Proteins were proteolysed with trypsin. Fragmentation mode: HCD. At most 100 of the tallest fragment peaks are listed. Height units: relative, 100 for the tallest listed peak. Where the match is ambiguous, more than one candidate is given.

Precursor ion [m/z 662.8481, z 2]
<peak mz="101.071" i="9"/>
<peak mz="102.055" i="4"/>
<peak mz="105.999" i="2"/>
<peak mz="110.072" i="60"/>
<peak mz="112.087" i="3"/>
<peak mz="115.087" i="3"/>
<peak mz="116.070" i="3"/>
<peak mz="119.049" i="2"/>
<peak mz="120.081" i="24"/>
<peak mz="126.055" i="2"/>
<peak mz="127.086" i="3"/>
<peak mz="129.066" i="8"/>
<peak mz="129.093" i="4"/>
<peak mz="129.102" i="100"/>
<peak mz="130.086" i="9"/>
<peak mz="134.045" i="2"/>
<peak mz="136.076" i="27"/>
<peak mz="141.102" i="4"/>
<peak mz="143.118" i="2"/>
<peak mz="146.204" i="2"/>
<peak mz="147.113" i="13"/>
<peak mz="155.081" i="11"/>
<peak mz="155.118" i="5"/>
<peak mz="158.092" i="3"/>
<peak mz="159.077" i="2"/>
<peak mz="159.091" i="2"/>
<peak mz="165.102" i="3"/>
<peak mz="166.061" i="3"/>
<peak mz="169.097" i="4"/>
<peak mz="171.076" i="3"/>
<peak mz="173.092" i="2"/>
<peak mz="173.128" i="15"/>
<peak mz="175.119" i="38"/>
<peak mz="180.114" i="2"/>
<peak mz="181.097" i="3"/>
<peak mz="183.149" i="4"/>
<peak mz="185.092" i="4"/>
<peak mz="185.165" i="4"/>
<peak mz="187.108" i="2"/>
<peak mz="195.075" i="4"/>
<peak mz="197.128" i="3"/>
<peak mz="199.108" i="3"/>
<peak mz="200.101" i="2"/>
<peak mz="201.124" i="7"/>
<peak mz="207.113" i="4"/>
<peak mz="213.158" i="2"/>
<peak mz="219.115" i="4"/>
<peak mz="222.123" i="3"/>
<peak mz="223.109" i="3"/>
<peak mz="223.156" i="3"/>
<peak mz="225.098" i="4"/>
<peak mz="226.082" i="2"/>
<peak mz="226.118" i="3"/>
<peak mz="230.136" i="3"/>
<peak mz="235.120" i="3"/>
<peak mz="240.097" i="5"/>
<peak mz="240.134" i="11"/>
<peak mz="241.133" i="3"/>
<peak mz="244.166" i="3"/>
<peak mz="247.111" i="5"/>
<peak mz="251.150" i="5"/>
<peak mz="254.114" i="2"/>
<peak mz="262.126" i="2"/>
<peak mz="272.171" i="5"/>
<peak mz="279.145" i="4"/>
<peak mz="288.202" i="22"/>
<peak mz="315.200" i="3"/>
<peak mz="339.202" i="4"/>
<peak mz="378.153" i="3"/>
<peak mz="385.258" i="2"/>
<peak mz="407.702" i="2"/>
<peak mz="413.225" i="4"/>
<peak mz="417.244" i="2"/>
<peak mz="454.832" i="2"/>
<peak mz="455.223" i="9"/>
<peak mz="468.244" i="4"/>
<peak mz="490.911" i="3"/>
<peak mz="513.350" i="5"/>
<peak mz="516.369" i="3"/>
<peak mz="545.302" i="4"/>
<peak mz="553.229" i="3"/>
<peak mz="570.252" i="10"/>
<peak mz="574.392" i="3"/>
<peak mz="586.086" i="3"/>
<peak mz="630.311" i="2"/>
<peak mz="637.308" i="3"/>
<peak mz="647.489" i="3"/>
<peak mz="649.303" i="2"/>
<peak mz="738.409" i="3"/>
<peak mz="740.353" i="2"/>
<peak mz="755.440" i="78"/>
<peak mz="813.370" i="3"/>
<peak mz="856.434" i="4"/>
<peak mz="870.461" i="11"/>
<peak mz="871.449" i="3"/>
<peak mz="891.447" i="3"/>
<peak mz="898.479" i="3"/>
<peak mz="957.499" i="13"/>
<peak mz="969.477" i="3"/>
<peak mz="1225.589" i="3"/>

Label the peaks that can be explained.
175.12 -> y1, 288.20 -> y2, 417.24 -> y3, 545.30 -> y4, 755.44 -> y6, 870.46 -> y7, 957.50 -> y8, 240.10 -> b2, 455.22 -> b4, 570.25 -> b5, 158.09 -> y1-NH3, 738.41 -> y6-NH3, 553.23 -> b5-NH3, 339.20 -> int. PIQ, 468.24 -> int. PIQE, 101.07 -> immonium Q, 102.06 -> immonium E, 112.09 -> immonium R-NH3

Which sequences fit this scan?
(pyro)-QQKSDPIQEIR
Confidence: 99%